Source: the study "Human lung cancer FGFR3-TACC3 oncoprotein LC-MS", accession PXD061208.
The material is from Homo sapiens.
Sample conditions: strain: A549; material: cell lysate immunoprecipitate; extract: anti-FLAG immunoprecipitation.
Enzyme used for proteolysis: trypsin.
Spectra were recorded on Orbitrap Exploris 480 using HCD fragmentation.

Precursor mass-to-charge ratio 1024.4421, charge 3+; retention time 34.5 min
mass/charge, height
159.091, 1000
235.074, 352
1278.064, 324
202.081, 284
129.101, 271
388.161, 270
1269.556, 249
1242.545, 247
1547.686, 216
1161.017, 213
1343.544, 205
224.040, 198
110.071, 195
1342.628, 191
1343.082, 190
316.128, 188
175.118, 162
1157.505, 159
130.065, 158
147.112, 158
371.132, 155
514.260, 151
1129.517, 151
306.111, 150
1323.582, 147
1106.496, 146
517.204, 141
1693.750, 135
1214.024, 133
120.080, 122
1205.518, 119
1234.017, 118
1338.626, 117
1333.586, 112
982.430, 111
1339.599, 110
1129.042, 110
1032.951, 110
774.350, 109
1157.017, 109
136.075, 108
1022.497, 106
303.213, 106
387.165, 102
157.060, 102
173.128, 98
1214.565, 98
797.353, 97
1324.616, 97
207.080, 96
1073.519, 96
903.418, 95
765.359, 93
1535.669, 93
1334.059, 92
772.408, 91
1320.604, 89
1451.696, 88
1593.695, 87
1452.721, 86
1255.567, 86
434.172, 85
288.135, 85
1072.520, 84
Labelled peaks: y1-H2O+ (129.101), imm Y (136.075), y1+ (147.112), imm W (159.091), a2+ (207.080), b2+ (235.074), y2+ (303.213), b3+ (306.111), b4+ (434.172), y6+ (772.408), y18++ (982.430), y8+ (1022.497), y21++ (1161.017), y11+ (1323.582), y13+ (1535.669), y15+ (1693.750)
Rank 1: M(+15.99)SAQESTPIM(+15.99)NGVTGPDGEDYSPWADRK
Conf.: good
Theoretical neutral mass: 3070.3284 Da | Precursor error: -7.8 ppm | Protein: BAR/IMD domain-containing adapter protein 2 (BAIAP2, Q9UQB8) | Position in protein: 290-317 | Organism: Homo sapiens | Measured neutral mass: 3070.304 Da | Order taken from the database: M1-S2, E5-T7, P8-M10, N11-V13, T14-G15, P16-D17, G18-D20, Y21-S22, P23-D26